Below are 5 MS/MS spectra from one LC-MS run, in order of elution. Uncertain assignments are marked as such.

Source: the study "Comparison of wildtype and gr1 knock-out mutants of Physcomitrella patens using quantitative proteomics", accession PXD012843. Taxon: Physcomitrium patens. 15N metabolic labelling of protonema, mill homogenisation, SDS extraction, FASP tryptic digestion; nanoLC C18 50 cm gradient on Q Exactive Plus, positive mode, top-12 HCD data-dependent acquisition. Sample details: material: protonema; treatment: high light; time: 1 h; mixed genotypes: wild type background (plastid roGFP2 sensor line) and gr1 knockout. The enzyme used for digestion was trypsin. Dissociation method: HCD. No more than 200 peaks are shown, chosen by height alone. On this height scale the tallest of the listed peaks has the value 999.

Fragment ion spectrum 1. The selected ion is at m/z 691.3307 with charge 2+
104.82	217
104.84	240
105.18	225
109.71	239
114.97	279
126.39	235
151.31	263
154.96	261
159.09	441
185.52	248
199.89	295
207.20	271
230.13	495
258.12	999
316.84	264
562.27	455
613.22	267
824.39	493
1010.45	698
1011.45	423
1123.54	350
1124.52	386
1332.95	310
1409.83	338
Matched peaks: y7 (824.39), y9 +GE (1010.45), y10 +I (1123.54), y10^2 (562.27), b2 +WA (258.12), a2 (230.13), W immonium (159.09), y9 isotope (1011.45)
Candidates:
#1 WAIGEGYADKDR as its M+1 isotope (prob. 0.75)

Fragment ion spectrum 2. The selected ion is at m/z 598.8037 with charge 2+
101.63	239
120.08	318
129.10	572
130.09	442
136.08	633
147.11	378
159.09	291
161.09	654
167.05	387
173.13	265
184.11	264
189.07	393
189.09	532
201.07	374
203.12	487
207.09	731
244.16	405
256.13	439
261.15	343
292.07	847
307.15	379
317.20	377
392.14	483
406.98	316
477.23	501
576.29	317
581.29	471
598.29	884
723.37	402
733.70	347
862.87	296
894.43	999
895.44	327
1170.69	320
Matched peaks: y1 +K (147.11), y2 +N (261.15), y4 +SE (477.23), y5 +V (576.29), y6 +F (723.37), y8 +GN (894.43), b2 +TS (189.09), y1-18 (129.10), y1-17 (130.09), a2 (161.09), F immonium (120.08)
Candidates:
#1 TSIGNFVSENK as its M+1 isotope (prob. 0.99)
Theoretical neutral mass: 1194.5881 Da
Backbone bonds with an ion: 7 of 10
Order not fixed by the main ion series: T1-S2, G4-N5, S8-E9

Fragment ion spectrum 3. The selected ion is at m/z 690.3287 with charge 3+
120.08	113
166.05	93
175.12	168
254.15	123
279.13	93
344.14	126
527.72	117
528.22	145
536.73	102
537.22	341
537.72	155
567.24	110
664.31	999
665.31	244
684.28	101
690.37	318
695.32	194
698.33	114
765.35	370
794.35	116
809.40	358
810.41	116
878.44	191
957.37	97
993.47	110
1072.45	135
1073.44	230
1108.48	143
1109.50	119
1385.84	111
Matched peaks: y1 +R (175.12), y5 (567.24), y6 +P (664.31), y7 +T (765.35), y8 +L (878.44), y9 +D (993.47), y10 +D (1108.48), int LDD (344.14), y6 isotope (665.31)
Candidates:
#1 PMANIYGTLDDLTPGGYDR (prob. 0.90)
Theoretical neutral mass: 2067.9572 Da
Precursor mass error: +3.4 ppm
Backbone bonds with an ion: 7 of 18
Cleavage: one end was not made by the enzyme
Order not fixed by the main ion series: P1-L9, G15-D18

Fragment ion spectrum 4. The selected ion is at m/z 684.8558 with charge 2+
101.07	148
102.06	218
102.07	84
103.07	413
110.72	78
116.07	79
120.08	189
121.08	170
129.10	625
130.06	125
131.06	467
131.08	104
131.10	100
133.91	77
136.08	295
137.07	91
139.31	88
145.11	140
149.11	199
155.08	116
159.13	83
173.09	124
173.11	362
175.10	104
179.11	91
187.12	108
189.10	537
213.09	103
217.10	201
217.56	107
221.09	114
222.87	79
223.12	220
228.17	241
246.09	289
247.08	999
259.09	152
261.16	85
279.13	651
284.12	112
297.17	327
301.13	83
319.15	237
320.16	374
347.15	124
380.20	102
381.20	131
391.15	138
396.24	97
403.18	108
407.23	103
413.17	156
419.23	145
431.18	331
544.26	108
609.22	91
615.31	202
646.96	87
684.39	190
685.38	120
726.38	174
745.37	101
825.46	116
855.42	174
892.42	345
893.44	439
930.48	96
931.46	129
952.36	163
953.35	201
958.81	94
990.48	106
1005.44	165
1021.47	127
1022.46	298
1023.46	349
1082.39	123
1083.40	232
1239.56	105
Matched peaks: y2 +PY (279.13), y3 +K (407.23), y6 +GYV (726.38), y7 +V (825.46), b2 +AT (173.09), b4 +EE (431.18), b5 +I (544.26), b2-18 (155.08), b3-18 (284.12), b4-18 (413.17), E immonium (102.06), Y immonium (136.08)
Candidates:
#1 ATEEIVGYVKPY (prob. 0.99)
Theoretical neutral mass: 1367.6973 Da
Precursor mass error: -0.2 ppm
Backbone bonds with an ion: 6 of 11
Cleavage: one end was not made by the enzyme
Order not fixed by the main ion series: A1-T2, G7-V9, P11-Y12

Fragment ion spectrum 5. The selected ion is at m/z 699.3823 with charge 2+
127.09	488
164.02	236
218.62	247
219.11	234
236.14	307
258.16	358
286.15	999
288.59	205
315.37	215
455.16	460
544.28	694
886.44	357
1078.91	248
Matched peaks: y4 (544.28), y8 (886.44), b2 +VW (286.15), a2 (258.16)
Candidates:
#1 VWILDGGLPNWK (prob. 0.85)
Theoretical neutral mass: 1396.7503 Da
Precursor mass error: -0.2 ppm
Backbone bonds with an ion: 3 of 11
Order not fixed by the main ion series: V1-W2, D5-L8, P9-K12